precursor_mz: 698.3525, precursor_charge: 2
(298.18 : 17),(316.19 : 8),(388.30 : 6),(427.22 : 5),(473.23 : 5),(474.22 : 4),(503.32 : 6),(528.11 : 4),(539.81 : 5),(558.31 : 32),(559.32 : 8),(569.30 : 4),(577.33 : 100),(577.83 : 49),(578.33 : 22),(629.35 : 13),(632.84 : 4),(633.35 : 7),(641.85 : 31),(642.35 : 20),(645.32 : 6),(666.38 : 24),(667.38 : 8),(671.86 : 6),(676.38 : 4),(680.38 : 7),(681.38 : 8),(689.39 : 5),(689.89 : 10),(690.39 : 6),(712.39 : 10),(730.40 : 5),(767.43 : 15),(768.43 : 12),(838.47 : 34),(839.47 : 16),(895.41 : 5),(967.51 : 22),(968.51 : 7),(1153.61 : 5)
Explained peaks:
- 388.30: y3
- 503.32: y4
- 558.31: b4
- 559.32: b4 iso1
- 577.33: y9^2+
- 629.35: b5
- 632.84: y10-H2O^2+
- 641.85: y10^2+
- 666.38: y5
- 667.38: y5 iso1
- 689.39: precursor-H2O^2+
- 712.39: b6-H2O
- 730.40: b6
- 767.43: y6
- 838.47: y7
- 839.47: y7 iso1
- 967.51: y8
- 968.51: y8 iso1
- 1153.61: y9
Suggested sequence: LEK(cm)EATYDQIK, leaning
Neutral mass: 1394.690 Da

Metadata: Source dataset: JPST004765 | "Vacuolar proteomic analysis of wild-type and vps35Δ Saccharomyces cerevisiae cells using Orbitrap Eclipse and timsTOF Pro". Taxon: Saccharomyces cerevisiae. Sample conditions: strain: BY4741; material: isolated vacuoles; genotype: vps35 deletion; time: stationary phase. Enzymatic digestion was performed using trypsin. Low-resolution MS/MS; allow 0.5 m/z on fragment masses.